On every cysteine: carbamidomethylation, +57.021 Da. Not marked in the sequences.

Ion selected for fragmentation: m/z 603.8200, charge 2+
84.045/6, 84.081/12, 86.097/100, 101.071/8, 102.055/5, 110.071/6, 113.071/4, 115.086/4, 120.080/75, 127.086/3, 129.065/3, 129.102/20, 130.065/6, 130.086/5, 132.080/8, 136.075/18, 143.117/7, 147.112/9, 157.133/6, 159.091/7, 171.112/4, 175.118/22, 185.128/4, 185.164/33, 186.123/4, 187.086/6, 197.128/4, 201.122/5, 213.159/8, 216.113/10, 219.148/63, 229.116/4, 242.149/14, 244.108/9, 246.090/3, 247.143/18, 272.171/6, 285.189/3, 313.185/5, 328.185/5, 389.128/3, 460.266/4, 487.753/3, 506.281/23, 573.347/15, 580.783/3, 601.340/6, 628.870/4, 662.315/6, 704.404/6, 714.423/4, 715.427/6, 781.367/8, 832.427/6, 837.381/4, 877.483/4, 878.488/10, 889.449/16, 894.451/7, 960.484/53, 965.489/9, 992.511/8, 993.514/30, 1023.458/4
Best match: FVAGGSDLWVR, confident, 99%
Molecular formula: C56H83N15O15
Matched intensity: 52%
Backbone bonds with an ion: 6 of 10
Neutral mass: 1205.625 Da
Stretches of unproven order: F1-V2, G5-D7, W9-V10
Peaks accounted for:
84.045/6 = ?, 84.081/12 = ?, 86.097/100 = imm. L/I, 101.071/8 = internal AG-CO, 102.055/5 = ?, 110.071/6 = ?, 113.071/4 = ?, 115.086/4 = ?, 120.080/75 = imm. F, 127.086/3 = ?, 129.065/3 = internal AG, 129.102/20 = ?, 130.065/6 = ?, 130.086/5 = ?, 132.080/8 = ?, 136.075/18 = ?, 143.117/7 = internal VA-CO, 147.112/9 = ?, 157.133/6 = ?, 159.091/7 = imm. W, 171.112/4 = internal VA, 175.118/22 = y1, 185.128/4 = ?, 185.164/33 = ?, 186.123/4 = ?, 187.086/6 = ?, 197.128/4 = ?, 201.122/5 = internal DL-CO, 213.159/8 = ?, 216.113/10 = ?, 219.148/63 = a2, 229.116/4 = internal DL, 242.149/14 = ?, 244.108/9 = ?, 246.090/3 = ?, 247.143/18 = b2, 272.171/6 = ?, 285.189/3 = ?, 313.185/5 = ?, 328.185/5 = ?, 389.128/3 = ?, 460.266/4 = y3, 487.753/3 = ?, 506.281/23 = ?, 573.347/15 = y4, 580.783/3 = ?, 601.340/6 = ?, 628.870/4 = ?, 662.315/6 = ?, 704.404/6 = ?, 714.423/4 = ?, 715.427/6 = ?, 781.367/8 = ?, 832.427/6 = y7, 837.381/4 = ?, 877.483/4 = ?, 878.488/10 = ?, 889.449/16 = y8, 894.451/7 = ?, 960.484/53 = y9, 965.489/9 = ?, 992.511/8 = ?, 993.514/30 = ?, 1023.458/4 = ?

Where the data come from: Taxonomy: Phaeodactylum tricornutum. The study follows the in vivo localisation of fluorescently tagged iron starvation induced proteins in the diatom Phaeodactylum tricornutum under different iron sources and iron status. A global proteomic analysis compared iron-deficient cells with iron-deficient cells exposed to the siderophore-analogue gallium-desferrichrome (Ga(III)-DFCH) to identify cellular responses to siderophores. The digestion used trypsin. Source instrument: Q Exactive Plus.